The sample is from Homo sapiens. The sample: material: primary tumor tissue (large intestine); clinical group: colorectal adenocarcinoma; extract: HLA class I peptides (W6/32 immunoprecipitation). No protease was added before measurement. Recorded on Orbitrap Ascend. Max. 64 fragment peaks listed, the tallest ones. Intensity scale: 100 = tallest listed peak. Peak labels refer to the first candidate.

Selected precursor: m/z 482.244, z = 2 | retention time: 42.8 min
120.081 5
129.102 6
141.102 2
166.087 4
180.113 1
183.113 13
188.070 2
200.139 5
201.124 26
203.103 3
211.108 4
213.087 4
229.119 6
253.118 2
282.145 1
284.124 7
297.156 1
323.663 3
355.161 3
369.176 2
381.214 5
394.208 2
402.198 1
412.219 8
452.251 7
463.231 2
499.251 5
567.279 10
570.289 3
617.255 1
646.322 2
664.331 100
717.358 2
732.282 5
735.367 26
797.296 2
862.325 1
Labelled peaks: 166.087: y_1+, 253.118: y_2+, 381.214: y_3+, 452.251: y_4+, 567.279: y_5+, 664.331: y_6+, 735.367: y_7+, 229.119: b_2+, 646.322: y_6-H2O+, 323.663: y_6-H2O++, 717.358: y_7-H2O+, 211.108: b_2-H2O+, 282.145: b_3-H2O+, 201.124: a_2+, 200.139: AK internal, 213.087: PD internal, 284.124: APD internal, 355.161: APDA internal, 402.198: DAKS internal, 412.219: PDAK internal, 499.251: PDAKS internal, 120.081: imm. F
Likeliest peptide: EVAPDAKSF [almost certain, 99%]
Chemical formula: C43H66N10O15
Matched intensity: 84%
Backbone bonds with an ion: 7 of 8
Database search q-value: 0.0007
Protein: Galectin-1 (LGALS1, P09382)
Protein positions: 23-31
Organism: Homo sapiens
Neutral mass: 962.473 Da
Residues the ladder does not order: E1-V2